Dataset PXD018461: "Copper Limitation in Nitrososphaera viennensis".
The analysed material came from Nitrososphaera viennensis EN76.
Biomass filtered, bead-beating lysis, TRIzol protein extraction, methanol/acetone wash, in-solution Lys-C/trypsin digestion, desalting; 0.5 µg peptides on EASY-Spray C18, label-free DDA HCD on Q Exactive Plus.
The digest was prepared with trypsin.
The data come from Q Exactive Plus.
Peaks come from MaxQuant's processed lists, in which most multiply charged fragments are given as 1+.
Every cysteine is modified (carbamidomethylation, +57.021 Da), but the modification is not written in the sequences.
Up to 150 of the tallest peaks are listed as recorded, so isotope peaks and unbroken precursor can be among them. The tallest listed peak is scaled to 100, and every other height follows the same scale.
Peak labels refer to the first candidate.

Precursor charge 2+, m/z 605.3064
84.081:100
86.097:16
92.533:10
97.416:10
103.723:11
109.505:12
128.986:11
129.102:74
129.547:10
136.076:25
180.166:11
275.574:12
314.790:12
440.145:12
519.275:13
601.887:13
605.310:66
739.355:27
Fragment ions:
739.355,y6
605.310,prec++
84.081,immonium K-NH3
86.097,immonium L/I
Putative IDs:
1) KGDGLFASVCR [0.60]
Neutral mass: 1208.598 Da